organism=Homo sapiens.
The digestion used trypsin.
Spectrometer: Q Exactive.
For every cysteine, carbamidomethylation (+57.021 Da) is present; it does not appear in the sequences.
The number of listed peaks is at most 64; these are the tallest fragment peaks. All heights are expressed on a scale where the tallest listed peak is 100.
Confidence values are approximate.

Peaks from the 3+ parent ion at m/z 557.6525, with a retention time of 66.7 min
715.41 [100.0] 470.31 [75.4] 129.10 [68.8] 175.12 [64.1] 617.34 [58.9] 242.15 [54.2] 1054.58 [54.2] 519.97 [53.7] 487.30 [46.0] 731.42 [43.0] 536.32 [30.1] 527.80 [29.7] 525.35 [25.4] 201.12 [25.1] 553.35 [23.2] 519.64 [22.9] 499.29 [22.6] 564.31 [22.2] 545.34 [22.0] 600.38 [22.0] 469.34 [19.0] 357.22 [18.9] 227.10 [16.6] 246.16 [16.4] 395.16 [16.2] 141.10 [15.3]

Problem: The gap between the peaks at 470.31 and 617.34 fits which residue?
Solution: The spacing of 147.03 matches methionine (M) with oxidation, whose residue mass is 147.04.

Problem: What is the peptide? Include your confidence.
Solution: RVTIM[Oxidation]PK[GG]DIQLAR
Certainty: 99%

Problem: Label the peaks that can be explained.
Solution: 175.12 = y1; 201.12 = int(VT); 242.15 = int(IQ); 246.16 = y2; 357.22 = b3; 470.31 = b4; 487.30 = y4; 527.80 = y8++; 536.32 = precursor-CH4SO+++; 553.35 = b5-CH4SO; 600.38 = y5; 617.34 = b5; 715.41 = y6; 1054.58 = y8

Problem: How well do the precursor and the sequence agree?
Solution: Taking 557.6505 as the calculated m/z, the error equals +3.5 ppm.

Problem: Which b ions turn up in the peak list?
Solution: b3, b4 and b5.

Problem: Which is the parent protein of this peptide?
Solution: Histone H3.3 (H3-3A, P84243), residues 117 to 129; number of other genes with the same peptide: 4.

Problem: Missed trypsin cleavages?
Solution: 1, located after R1.